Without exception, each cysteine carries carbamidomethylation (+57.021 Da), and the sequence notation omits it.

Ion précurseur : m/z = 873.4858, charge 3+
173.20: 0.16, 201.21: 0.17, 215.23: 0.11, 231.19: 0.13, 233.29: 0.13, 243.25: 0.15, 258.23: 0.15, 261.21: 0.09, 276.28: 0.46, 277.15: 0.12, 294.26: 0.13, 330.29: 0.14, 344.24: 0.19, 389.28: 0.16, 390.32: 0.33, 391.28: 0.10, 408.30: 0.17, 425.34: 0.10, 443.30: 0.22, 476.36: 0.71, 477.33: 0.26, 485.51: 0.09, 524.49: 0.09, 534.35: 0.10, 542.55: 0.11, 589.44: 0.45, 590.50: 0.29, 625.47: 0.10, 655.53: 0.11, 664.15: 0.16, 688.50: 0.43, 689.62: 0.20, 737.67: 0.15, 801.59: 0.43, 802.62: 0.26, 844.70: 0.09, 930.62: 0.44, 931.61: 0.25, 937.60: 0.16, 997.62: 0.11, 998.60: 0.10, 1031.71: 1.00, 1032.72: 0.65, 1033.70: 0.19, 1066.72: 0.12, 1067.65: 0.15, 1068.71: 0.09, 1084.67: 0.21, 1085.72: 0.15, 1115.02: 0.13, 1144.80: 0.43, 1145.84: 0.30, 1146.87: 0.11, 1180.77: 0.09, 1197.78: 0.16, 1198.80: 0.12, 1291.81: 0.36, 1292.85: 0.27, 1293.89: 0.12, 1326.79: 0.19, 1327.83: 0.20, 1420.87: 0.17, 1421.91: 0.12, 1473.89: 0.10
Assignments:
389.28	y(3)+ +LEK
476.36	y(4)+ +S
589.44	y(5)+ +I
688.50	y(6)+ +V
801.59	y(7)+ +L
930.62	y(8)+ +E
1031.71	y(9)+ +T
1144.80	y(10)+ +L
1291.81	y(11)+ +F
1420.87	y(12)+ +E
1066.72	y(19)++
390.32	b(3)+ +FKN
443.30	b(8)++
1327.83	b(12)+
1067.65	b(10)-H2O+
1180.77	b(11)-H2O+
258.23	b(2)-H2O+ or y(2)-H2O+
276.28	y(2)+ or b(2)+
655.53	a(6)+ or b(12)-H2O++
391.28	b(3)+ iso1
477.33	y(4)+ iso1
689.62	y(6)+ iso1
802.62	y(7)+ iso1
931.61	y(8)+ iso1
1032.72	y(9)+ iso1
1068.71	b(10)-H2O+ iso1
1145.84	y(10)+ iso1
1292.85	y(11)+ iso1
1421.91	y(12)+ iso1
Candidate: FKNPPVN[+0.9840]SLSLEFLTELVISLEK (0.40); FKNPPVNSLSLEFLTELVISLEK via the M+1 peak (0.30); FKN[+0.9840]PPVNSLSLEFLTELVISLEK (0.15)
Source protein: Enoyl-CoA delta isomerase 1, mitochondrial (ECI1, P42126)
Organism: Homo sapiens

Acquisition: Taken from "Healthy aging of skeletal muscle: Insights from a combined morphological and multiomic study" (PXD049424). The biological source of the sample is Homo sapiens. The sample: material: skeletal muscle biopsy; clinical group: healthy (no neuromuscular disorder); extract: whole tissue protein lysate, tryptic digest. The digesting enzyme was trypsin. Fragmentation was carried out by HCD, with Orbitrap Fusion Lumos as the instrument. Fragments were measured at unit resolution, so match them within 0.5 m/z.